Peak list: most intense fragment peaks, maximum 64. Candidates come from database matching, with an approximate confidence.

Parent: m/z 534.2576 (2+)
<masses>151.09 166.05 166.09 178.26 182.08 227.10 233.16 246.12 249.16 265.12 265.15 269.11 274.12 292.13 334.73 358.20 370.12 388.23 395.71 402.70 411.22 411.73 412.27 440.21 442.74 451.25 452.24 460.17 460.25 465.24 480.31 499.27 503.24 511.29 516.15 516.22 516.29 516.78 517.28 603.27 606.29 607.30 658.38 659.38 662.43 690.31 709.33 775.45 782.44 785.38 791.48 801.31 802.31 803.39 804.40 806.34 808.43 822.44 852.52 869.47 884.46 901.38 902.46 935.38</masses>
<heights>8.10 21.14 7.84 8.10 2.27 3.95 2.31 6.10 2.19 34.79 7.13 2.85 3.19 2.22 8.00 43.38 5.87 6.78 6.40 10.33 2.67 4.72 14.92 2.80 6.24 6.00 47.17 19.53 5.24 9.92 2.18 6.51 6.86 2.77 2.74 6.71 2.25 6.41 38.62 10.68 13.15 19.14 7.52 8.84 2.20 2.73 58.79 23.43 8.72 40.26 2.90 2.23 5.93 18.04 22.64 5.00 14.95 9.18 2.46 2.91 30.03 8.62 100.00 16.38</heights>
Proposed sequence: NPVEYSIVM[+15.9949], probability 0.99
Formula: C47H74N10O16S; Share of listed intensity explained: 33%; Cleavages seen: 5 of 8; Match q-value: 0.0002; Observed mass: 1066.501 Da
Ions assigned: 166.05 = y1, 265.12 = y2, 440.21 = b4, 465.24 = y4, 603.27 = b5, 690.31 = b6, 785.38 = b7-H2O, 803.39 = b7, 884.46 = b8-H2O, 902.46 = b8

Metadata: The origin of the sample is Homo sapiens. The sample: material: brain tumor tissue; clinical group: medulloblastoma; extract: HLA class I immunoprecipitation (W6/32). No digest: the peptides were measured without adding a protease. Instrument: Orbitrap Fusion Lumos; fragmentation: CID.